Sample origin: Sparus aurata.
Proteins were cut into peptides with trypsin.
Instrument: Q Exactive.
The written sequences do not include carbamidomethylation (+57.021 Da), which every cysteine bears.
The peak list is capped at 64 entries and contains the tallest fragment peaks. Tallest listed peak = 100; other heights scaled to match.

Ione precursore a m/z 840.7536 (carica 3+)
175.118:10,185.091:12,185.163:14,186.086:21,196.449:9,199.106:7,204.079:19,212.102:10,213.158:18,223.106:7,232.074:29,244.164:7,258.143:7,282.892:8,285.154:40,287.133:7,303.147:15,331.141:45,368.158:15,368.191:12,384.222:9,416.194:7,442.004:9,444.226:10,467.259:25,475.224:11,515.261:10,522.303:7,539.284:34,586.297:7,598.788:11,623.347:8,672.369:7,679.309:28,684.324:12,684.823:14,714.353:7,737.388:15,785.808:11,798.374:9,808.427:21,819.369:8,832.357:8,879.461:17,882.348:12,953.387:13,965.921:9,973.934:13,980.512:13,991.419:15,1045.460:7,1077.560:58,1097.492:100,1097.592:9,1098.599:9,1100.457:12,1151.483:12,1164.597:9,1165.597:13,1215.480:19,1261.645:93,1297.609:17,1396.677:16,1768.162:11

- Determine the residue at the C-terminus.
  Arginine, written R.

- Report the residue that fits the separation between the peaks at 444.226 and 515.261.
  Peak-to-peak difference 71.035; matches alanine (A), residue mass 71.037.

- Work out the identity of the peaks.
  1261.645 (y12), 1077.560 (y10), 331.141 (b3), 539.284 (y10^2), 232.074 (b2), 808.427 (y7), 186.086 (internal-GQ), 204.079 (a2), 213.158 (internal-VL), 879.461 (y8), 737.388 (y6), 303.147 (a3), 185.163 (internal-VL-28), 980.512 (y9), 185.091 (internal-PS), 175.118 (y1), 515.261 (b5), 444.226 (b4), 798.374 (b8-17), 384.222 (internal-LAAQ), 1164.597 (y11), 623.347 (y5), 199.106 (internal-TP), 586.297 (b6), 522.303 (y4), 714.353 (b7), 287.133 (internal-TGQ)

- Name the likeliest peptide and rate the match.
  CAVLAAQTTGQGTPSPTAANTFISR
Assignment confidence: 99%